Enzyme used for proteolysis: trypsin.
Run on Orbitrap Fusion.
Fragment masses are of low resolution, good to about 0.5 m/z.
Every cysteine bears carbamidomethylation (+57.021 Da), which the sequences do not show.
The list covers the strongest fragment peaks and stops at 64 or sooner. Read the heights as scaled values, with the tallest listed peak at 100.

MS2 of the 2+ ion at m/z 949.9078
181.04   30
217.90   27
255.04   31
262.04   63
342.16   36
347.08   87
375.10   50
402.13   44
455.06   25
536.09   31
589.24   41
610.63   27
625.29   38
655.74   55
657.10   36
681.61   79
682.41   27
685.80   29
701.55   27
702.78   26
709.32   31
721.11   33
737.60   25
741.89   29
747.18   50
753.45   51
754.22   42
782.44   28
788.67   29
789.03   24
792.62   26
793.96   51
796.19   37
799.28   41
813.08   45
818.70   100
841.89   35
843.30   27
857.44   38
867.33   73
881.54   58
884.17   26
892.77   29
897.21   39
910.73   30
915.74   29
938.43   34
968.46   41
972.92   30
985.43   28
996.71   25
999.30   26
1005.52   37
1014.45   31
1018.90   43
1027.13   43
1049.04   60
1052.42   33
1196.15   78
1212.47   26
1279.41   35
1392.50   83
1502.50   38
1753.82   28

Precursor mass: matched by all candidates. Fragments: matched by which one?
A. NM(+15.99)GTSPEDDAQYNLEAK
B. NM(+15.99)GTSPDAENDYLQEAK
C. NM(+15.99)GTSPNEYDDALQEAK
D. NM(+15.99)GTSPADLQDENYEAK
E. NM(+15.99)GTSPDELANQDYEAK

Final answer: E, NM(+15.99)GTSPDELANQDYEAK.

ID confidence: firm
Peak annotations: {"217.90": "y2", "262.04": "b2", "347.08": "y3", "402.13": "b4-H2O", "625.29": "y5", "753.45": "y6", "867.33": "y7", "892.77": "y16 2+", "938.43": "y8", "1392.50": "y12"}